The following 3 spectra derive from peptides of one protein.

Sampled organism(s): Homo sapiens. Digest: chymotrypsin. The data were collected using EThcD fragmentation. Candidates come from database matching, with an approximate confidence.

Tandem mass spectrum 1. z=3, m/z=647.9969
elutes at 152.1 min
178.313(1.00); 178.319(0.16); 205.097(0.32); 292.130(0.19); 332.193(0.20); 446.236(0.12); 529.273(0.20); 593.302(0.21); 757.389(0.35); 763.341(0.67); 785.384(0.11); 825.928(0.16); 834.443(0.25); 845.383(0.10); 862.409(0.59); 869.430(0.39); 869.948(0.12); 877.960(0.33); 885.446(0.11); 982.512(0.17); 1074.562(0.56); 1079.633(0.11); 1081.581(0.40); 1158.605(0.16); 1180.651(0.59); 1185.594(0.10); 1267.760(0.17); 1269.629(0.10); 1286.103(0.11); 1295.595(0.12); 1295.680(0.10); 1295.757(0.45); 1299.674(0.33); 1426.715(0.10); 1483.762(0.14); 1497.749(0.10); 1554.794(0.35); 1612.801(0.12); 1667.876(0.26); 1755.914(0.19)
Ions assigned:
* 763.341 = c7
* 1180.651 = z11
* 862.409 = c8
* 1074.562 = c10
* 1081.581 = z10
* 869.430 = z8
* 757.389 = y7
* 1554.794 = c15
* 1299.674 = c12
* 205.097 = y1
* 1667.876 = c16
* 332.193 = c3
* 292.130 = y2
* 982.512 = z9
* 1483.762 = c14
* 1612.801 = z15+H
* 446.236 = c4
* 885.446 = y8
* 845.383 = b8
* 1185.594 = b11
* 1497.749 = z14
* 1426.715 = z13
* 1295.680 = z12
Match: LNSNAMDVVLQPSPALSW
Probability: 0.99

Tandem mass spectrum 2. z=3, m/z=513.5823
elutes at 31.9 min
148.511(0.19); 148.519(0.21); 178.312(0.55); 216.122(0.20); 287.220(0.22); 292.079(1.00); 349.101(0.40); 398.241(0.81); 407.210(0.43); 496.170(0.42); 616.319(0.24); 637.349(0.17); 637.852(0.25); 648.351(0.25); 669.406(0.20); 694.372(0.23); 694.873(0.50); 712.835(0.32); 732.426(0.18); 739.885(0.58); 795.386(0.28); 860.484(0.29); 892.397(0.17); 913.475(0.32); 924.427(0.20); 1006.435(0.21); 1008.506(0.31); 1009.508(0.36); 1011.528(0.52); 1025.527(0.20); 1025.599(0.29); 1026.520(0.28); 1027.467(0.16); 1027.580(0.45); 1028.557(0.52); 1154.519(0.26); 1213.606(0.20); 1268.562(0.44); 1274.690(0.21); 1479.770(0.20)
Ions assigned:
* 1268.562 = c10
* 712.835 = c11++
* 795.386 = c6
* 1154.519 = y9
* 648.351 = c5
* 616.319 = z5
* 287.220 = c2
* 924.427 = c7
* 892.397 = z7
Match: RLDVM(+15.99)M(+15.99)ETENRL
Probability: 0.99

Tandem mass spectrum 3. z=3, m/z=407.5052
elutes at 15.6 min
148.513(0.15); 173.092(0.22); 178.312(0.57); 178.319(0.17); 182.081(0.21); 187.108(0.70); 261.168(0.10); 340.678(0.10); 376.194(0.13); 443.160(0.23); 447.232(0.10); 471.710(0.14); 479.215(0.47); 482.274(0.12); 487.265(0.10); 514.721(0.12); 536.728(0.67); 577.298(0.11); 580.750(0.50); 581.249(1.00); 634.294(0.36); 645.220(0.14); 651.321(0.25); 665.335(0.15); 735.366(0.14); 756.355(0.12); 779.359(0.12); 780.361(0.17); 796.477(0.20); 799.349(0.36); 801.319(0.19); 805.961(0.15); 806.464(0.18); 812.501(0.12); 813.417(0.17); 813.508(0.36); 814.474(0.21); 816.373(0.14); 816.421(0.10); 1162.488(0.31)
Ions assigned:
* 536.728 = c8++
* 479.215 = c7++
* 443.160 = c3
* 801.319 = c6
* 780.361 = z6+H
* 665.335 = z5+H
* 645.220 = c5
* 471.710 = y7++
* 779.359 = z6
* 577.298 = z4
* 340.678 = y5++
Match: DYM(+15.99)DSRRDF
Probability: 0.99

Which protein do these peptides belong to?
Lysosomal alpha-glucosidase (GAA, P10253).

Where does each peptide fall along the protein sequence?
RLDVMMETENRL (168-179), LNSNAMDVVLQPSPALSW (313-330), DYMDSRRDF (406-414).

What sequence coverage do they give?
A total of 39 of 952 residues (4%).